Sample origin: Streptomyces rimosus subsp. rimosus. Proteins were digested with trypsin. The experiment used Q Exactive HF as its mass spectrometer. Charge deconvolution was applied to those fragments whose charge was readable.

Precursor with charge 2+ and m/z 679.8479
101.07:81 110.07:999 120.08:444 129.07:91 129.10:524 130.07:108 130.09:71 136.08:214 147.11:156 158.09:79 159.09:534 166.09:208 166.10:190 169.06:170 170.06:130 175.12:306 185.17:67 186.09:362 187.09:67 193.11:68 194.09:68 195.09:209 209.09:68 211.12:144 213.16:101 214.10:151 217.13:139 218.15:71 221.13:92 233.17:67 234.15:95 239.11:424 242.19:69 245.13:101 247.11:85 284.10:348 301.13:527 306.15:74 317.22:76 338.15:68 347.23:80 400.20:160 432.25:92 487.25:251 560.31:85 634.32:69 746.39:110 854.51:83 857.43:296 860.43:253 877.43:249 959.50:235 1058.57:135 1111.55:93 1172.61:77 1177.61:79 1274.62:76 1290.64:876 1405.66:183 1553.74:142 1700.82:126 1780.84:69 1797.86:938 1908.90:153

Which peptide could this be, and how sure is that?
1. WNVVNWQDVAK (confidence 0.99)

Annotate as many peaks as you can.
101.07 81 imm(Q)
110.07 999 unknown
120.08 444 unknown
129.07 91 unknown
129.10 524 y1-18
130.07 108 unknown
130.09 71 y1-17
136.08 214 unknown
147.11 156 y1
158.09 79 unknown
159.09 534 imm(W)
166.09 208 unknown
166.10 190 unknown
169.06 170 unknown
170.06 130 unknown
175.12 306 unknown
185.17 67 unknown
186.09 362 unknown
187.09 67 unknown
193.11 68 unknown
194.09 68 unknown
195.09 209 unknown
209.09 68 unknown
211.12 144 unknown
213.16 101 unknown
214.10 151 unknown
217.13 139 unknown
218.15 71 y2
221.13 92 unknown
233.17 67 unknown
234.15 95 unknown
239.11 424 unknown
242.19 69 unknown
245.13 101 unknown
247.11 85 unknown
284.10 348 b2-17
301.13 527 b2
306.15 74 unknown
317.22 76 y3
338.15 68 unknown
347.23 80 unknown
400.20 160 b3
432.25 92 y4
487.25 251 unknown
560.31 85 y5
634.32 69 unknown
746.39 110 y6
854.51 83 unknown
857.43 296 unknown
860.43 253 y7
877.43 249 unknown
959.50 235 y8
1058.57 135 y9
1111.55 93 unknown
1172.61 77 y10
1177.61 79 unknown
1274.62 76 unknown
1290.64 876 unknown
1405.66 183 unknown
1553.74 142 unknown
1700.82 126 unknown
1780.84 69 unknown
1797.86 938 unknown
1908.90 153 unknown